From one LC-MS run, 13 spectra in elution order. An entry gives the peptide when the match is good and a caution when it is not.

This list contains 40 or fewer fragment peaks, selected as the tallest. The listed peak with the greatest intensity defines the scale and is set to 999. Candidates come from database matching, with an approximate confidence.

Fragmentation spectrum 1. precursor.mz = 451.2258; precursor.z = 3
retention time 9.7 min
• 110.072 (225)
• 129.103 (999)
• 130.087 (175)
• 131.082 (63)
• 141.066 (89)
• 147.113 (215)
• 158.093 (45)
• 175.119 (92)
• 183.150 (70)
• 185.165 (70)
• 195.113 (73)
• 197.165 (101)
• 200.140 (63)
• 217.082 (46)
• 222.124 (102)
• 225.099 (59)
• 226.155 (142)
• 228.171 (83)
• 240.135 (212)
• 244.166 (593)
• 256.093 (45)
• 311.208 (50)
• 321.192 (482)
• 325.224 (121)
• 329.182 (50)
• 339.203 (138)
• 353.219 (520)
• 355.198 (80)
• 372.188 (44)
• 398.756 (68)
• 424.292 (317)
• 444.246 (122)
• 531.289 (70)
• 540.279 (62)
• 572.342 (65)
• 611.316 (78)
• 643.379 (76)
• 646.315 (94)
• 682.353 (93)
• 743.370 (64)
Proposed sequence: KVS(ph)ADGAAKAEPK
Reliability: highly likely, 90%
Alternatives: none
PTMs: phosphorylation on S3
Formula: C54H95N16O22P
Precursor error: +0.8 ppm
Share of listed intensity explained: 46%
Cleavages seen: 6 of 12
Protein: Non-histone chromosomal protein HMG-14 (Hmgn1, P18608)
Order taken from the database: K1-V2, S3-A7, A10-E11
Fragment matches: 147.113 -> y1, 244.166 -> y2, 444.246 -> y4, 572.342 -> y5, 643.379 -> y6, 228.171 -> b2, 129.103 -> y1-H2O, 130.087 -> y1-NH3, 226.155 -> y2-H2O, 355.198 -> y3-H2O, 540.279 -> b6-H3PO4, 611.316 -> b7-H3PO4, 682.353 -> b8-H3PO4, 329.182 -> int(KAE)

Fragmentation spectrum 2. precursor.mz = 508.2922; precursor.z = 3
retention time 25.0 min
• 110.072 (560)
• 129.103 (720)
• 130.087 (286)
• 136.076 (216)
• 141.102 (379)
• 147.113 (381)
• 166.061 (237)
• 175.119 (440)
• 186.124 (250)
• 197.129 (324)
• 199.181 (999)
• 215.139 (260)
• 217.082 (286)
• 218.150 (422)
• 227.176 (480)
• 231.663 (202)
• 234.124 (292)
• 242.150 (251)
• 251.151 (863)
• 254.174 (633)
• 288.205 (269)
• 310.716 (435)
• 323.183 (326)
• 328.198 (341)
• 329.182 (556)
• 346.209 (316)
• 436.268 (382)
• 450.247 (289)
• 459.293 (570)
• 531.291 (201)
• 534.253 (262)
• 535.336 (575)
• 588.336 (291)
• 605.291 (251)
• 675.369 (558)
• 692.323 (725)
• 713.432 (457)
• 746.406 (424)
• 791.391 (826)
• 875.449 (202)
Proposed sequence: LHK(cam)VIEASEIQAK
Reliability: more likely than not, 75%
Alternatives: none of these - less likely, 25%
Fragment matches: 147.113 -> y1, 218.150 -> y2, 346.209 -> y3, 459.293 -> y4, 588.336 -> y5, 675.369 -> y6, 746.406 -> y7, 875.449 -> y8, 251.151 -> b2, 436.268 -> b3, 535.336 -> b4, 129.103 -> y1-H2O, 130.087 -> y1-NH3, 328.198 -> y3-H2O, 329.182 -> y3-NH3, 110.072 -> imm(H)

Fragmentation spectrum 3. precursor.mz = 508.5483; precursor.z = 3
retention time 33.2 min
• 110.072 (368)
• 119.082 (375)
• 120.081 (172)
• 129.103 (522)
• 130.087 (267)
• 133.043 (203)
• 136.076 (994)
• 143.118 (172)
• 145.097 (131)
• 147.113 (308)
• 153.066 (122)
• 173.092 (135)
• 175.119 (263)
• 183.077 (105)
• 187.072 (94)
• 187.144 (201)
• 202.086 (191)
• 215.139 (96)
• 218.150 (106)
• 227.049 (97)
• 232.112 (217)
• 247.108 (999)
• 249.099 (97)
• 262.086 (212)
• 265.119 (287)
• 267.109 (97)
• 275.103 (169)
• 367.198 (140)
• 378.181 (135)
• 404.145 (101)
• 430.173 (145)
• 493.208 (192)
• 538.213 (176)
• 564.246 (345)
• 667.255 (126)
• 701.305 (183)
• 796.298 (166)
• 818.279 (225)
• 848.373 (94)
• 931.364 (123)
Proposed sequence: TC(cam)VADEFHAGC(cam)EK
Reliability: more likely than not, 75%
Alternatives: none of these - less likely, 25%
Fragment matches: 147.113 -> y1, 493.208 -> y4, 247.108 -> y4++, 564.246 -> y5, 701.305 -> y6, 848.373 -> y7, 262.086 -> b2, 129.103 -> y1-H2O, 130.087 -> y1-NH3, 538.213 -> y9-NH3++, 110.072 -> imm(H), 120.081 -> imm(F), 133.043 -> imm(C(cam))

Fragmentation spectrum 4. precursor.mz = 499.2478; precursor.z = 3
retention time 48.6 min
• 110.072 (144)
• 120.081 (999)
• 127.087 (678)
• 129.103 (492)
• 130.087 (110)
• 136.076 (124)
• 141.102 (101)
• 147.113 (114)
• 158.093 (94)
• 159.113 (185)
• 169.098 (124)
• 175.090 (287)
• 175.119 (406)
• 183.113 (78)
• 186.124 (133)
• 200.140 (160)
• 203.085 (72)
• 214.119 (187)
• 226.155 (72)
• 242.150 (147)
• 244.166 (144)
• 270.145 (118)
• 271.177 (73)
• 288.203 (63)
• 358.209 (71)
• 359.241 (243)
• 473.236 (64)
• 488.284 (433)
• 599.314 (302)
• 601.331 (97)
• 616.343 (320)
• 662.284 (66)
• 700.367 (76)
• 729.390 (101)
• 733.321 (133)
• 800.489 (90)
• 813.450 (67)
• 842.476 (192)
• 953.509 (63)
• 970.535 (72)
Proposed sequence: MTK(cam)EDAFQEAIR
Reliability: less likely, 35%
Alternatives: (cam)-MTKEDAFQEAIR - less likely, 30%; MTKE(cam)DAFQEAIR - less likely, 5%; none of these - less likely, 30%
The fragments leave the site open.
Fragment matches (top candidate): 175.119 -> y1, 288.203 -> y2, 359.241 -> y3, 488.284 -> y4, 616.343 -> y5, 662.284 -> b5, 733.321 -> b6, 158.093 -> y1-NH3, 271.177 -> y2-NH3, 599.314 -> y5-NH3, 120.081 -> imm(F)

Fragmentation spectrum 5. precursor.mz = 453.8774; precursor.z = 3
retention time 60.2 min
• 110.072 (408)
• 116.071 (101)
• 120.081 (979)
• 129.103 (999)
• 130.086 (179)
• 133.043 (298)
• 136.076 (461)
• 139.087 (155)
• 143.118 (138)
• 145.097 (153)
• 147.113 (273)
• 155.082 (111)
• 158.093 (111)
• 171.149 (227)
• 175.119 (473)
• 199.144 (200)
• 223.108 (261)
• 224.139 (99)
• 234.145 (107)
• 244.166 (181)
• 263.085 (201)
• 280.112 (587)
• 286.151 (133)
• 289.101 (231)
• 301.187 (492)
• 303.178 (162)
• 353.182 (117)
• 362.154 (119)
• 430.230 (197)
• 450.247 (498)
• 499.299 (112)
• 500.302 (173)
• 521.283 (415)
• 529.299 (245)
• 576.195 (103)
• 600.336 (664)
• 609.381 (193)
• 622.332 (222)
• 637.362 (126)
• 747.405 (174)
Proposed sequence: MMVMSSATAFQR
Reliability: more likely than not, 75%
Alternatives: none of these - less likely, 25%
Fragment matches: 175.119 -> y1, 303.178 -> y2, 450.247 -> y3, 521.283 -> y4, 622.332 -> y5, 263.085 -> b2, 362.154 -> b3, 158.093 -> y1-NH3, 286.151 -> y2-NH3, 120.081 -> imm(F)

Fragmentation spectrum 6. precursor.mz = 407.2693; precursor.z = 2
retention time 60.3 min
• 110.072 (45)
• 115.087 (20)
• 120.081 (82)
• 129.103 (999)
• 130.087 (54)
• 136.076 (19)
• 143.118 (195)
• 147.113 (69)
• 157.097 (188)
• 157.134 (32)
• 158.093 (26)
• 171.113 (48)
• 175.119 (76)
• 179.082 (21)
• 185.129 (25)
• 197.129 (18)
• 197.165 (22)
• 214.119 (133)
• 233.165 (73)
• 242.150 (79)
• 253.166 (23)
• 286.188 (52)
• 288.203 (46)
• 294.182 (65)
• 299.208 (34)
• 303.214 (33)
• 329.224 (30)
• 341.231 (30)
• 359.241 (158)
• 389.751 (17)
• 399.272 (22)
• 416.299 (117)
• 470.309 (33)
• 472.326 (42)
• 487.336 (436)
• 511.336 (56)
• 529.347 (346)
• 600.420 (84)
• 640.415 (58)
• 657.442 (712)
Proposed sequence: GVGLALRK
Reliability: almost certain, 99%
Alternatives: none
PTMs: none
Formula: C36H68N12O9
Precursor error: +1.0 ppm
Share of listed intensity explained: 74%
Cleavages seen: 6 of 7
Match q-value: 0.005
Protein: Fatty acid-binding protein 5 (Fabp5, Q05816)
Termini: one end was not made by the enzyme
Order taken from the database: G1-V2
Fragment matches: 147.113 -> y1, 303.214 -> y2, 416.299 -> y3, 487.336 -> y4, 600.420 -> y5, 657.442 -> y6, 329.224 -> y6++, 157.097 -> b2, 214.119 -> b3, 130.087 -> y1-NH3, 286.188 -> y2-NH3, 399.272 -> y3-NH3, 470.309 -> y4-NH3, 640.415 -> y6-NH3, 129.103 -> a2, 143.118 -> int(GL-CO), 157.134 -> int(LA-CO), 171.113 -> int(GL), 185.129 -> int(LA), 242.150 -> int(GLA), 341.231 -> int(ALR)

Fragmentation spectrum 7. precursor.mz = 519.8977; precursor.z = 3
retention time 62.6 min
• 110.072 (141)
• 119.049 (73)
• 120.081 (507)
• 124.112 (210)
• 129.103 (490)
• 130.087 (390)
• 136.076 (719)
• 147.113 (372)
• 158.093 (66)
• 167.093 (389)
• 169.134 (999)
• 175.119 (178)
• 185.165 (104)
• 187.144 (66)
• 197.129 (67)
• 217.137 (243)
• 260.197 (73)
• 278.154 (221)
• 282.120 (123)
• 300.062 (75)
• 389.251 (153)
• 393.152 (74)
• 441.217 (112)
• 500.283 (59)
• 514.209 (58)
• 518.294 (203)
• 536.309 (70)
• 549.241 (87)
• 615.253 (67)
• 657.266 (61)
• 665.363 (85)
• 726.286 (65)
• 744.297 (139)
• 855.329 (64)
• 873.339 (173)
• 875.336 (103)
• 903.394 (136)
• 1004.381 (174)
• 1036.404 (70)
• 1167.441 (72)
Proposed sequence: LMESH(cam)GFEEYMK
Reliability: about even, 55%
Alternatives: (cam)-LMESHGFEEYMK - less likely, 5%; none of these - about even, 40%
The fragments leave the site open.
Fragment matches (top candidate): 147.113 -> y1, 278.154 -> y2, 441.217 -> y3, 903.394 -> y7, 549.241 -> y8++, 129.103 -> y1-H2O, 130.087 -> y1-NH3, 217.137 -> a2, 110.072 -> imm(H), 120.081 -> imm(F), 136.076 -> imm(Y)

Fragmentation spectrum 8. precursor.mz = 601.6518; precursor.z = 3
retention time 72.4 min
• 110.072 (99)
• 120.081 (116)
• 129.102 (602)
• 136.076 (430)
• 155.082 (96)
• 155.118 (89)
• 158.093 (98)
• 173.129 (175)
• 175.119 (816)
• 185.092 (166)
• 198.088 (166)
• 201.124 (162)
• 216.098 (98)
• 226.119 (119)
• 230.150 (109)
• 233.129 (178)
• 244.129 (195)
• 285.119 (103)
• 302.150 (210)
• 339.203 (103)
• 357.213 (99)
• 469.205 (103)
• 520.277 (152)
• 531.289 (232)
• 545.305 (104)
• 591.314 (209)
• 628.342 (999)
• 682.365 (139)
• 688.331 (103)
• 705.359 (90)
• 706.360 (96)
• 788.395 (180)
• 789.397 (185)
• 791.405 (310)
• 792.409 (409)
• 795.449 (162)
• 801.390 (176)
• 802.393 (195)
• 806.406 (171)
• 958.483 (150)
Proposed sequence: TKMPYTDAVIHEIQR isolated at M+1
Reliability: highly likely, 90%
Alternatives: none
PTMs: none
Formula: C79H128N22O24S
Share of listed intensity explained: 28%
Cleavages seen: 6 of 14
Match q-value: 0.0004
Order taken from the database: T1-K2, M3-Y5, T6-V9, E12-Q14
Fragment matches: 175.119 -> y1, 545.305 -> y4, 682.365 -> y5, 795.449 -> y6, 591.314 -> y10++, 230.150 -> b2, 158.093 -> y1-NH3, 302.150 -> b5-H2O++, 110.072 -> imm(H), 136.076 -> imm(Y)

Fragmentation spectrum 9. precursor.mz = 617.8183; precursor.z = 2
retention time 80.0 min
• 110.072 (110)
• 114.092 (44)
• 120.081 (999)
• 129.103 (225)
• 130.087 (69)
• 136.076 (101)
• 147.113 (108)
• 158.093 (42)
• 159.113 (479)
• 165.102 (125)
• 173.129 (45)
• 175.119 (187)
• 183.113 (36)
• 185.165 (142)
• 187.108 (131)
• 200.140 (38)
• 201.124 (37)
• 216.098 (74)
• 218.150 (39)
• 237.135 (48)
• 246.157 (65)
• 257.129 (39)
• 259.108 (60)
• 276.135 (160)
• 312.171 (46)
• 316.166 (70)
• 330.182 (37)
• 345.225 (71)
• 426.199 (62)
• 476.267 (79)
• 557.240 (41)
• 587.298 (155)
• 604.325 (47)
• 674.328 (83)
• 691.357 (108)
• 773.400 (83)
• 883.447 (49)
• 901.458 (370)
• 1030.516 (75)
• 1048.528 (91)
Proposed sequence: SVFQVSQ(-nh3)MVAR
Reliability: less likely, 35%
Alternatives: SVFQ(-nh3)VSQMVAR - less likely, 30%; none of these - less likely, 35%
The fragments leave the site open.
Fragment matches (top candidate): 175.119 -> y1, 246.157 -> y2, 345.225 -> y3, 476.267 -> y4, 587.298 -> y5, 674.328 -> y6, 773.400 -> y7, 901.458 -> y8, 1048.528 -> y9, 187.108 -> b2, 158.093 -> y1-NH3, 883.447 -> y8-H2O, 1030.516 -> y9-H2O, 316.166 -> b3-H2O, 159.113 -> a2, 276.135 -> int(FQ), 426.199 -> int(QVSQ(-nh3)), 120.081 -> imm(F)

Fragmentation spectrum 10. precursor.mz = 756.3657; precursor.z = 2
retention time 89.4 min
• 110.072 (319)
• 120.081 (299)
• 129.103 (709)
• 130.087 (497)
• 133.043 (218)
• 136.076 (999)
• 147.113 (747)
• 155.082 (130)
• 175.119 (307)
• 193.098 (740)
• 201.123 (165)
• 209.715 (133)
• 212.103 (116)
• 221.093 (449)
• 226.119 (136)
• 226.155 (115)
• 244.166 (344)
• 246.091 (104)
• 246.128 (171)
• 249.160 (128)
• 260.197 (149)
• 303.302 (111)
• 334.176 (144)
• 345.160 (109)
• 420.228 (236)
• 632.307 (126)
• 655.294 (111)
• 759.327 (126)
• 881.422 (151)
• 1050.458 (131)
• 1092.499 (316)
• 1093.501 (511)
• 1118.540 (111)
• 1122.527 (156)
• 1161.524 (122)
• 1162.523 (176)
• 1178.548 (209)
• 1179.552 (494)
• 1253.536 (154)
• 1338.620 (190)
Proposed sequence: GYLGPEQLPDC(cam)LK with a sodium ion in place of a proton (+21.982 Da) (unlocalised)
Reliability: highly likely, 90%
Alternatives: none
Protein: Malate dehydrogenase, mitochondrial (Mdh2, P08249)
Fragment matches: 147.113 -> y1, 260.197 -> y2, 420.228 -> y3, 632.307 -> y5, 1178.548 -> y10, 221.093 -> b2, 334.176 -> b3, 1092.499 -> b10, 129.103 -> y1-H2O, 130.087 -> y1-NH3, 1161.524 -> y10-NH3, 193.098 -> a2, 155.082 -> int(GP), 133.043 -> imm(C(cam)), 136.076 -> imm(Y), 1162.523 -> y10-NH3 iso1

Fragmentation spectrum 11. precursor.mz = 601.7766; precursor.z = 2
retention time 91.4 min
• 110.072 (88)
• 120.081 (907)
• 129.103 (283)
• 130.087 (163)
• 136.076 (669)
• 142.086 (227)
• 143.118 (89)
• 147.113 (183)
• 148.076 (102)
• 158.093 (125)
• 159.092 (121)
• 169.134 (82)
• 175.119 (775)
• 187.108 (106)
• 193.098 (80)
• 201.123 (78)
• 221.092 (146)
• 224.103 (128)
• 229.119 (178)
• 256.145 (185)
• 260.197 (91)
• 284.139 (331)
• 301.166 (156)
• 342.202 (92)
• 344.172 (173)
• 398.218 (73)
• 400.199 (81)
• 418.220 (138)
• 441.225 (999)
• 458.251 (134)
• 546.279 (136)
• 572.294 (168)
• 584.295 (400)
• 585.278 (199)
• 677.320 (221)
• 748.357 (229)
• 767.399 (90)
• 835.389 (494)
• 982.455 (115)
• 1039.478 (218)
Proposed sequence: YGFSAMQGWR
Reliability: almost certain, 99%
Alternatives: none
PTMs: none
Formula: C55H75N15O14S
Precursor error: +4.0 ppm
Share of listed intensity explained: 49%
Cleavages seen: 8 of 9
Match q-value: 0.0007
Protein: Protein phosphatase 1G (Ppm1g, Q61074)
Termini: one end was not made by the enzyme
Order taken from the database: G8-W9
Fragment matches: 175.119 -> y1, 418.220 -> y3, 546.279 -> y4, 677.320 -> y5, 748.357 -> y6, 835.389 -> y7, 982.455 -> y8, 1039.478 -> y9, 221.092 -> b2, 158.093 -> y1-NH3, 344.172 -> y2-NH3, 193.098 -> a2, 120.081 -> imm(F), 136.076 -> imm(Y), 159.092 -> imm(W)

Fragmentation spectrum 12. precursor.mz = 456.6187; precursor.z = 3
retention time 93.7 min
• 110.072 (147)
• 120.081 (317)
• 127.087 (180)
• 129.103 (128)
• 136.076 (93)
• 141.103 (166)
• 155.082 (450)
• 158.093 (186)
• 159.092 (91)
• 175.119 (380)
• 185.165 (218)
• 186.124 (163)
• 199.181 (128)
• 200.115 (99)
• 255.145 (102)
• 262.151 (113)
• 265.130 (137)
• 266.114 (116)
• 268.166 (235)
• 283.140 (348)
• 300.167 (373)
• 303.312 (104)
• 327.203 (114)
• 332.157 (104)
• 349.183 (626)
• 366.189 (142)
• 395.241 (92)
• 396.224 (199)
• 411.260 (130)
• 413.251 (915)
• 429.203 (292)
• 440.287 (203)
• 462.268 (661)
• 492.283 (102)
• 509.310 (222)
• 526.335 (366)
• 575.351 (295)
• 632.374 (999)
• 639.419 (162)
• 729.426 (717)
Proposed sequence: NK(cam)LILPGLISSR
Reliability: about even, 40%
Alternatives: (cam)-NKLILPGLISSR - less likely, 30%; none of these - less likely, 30%
The fragments leave the site open.
Fragment matches (top candidate): 175.119 -> y1, 262.151 -> y2, 349.183 -> y3, 462.268 -> y4, 575.351 -> y5, 632.374 -> y6, 729.426 -> y7, 300.167 -> b2, 413.251 -> b3, 526.335 -> b4, 639.419 -> b5, 158.093 -> y1-NH3, 332.157 -> y3-NH3, 283.140 -> b2-NH3, 395.241 -> b3-H2O, 396.224 -> b3-NH3, 509.310 -> b4-NH3, 127.087 -> int(PG-CO), 155.082 -> int(PG), 268.166 -> int(LPG)

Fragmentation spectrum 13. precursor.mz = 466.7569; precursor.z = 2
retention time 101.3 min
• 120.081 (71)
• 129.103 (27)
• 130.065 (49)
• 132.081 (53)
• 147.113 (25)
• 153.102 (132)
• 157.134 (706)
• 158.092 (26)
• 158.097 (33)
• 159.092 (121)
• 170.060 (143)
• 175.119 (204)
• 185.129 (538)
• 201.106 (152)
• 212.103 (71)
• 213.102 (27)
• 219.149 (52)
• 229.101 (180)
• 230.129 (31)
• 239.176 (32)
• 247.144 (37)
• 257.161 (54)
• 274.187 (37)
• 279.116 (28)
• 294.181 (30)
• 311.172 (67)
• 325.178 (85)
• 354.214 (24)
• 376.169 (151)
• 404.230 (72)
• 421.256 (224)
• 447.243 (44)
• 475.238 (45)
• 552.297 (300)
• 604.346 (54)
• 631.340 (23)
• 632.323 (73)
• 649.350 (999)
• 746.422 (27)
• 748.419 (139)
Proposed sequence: WAAPNVFK
Reliability: more likely than not, 70%
Alternatives: none of these - less likely, 30%
Fragment matches: 147.113 -> y1, 294.181 -> y2, 604.346 -> y5, 746.422 -> y7, 129.103 -> y1-H2O, 230.129 -> a2, 120.081 -> imm(F), 159.092 -> imm(W)

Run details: Sample source (organism): Mus musculus. Recorded for this sample: strain: C57BL/6J; material: isolated lung alveolar type 2 cells; genotype: Sftpc I73T knock-in with Emc3 deletion in AT2 cells (I73T/CreERT;Emc3 flox/flox). Protease used: trypsin. Spectra were acquired by HCD fragmentation; the instrument was Q Exactive HF.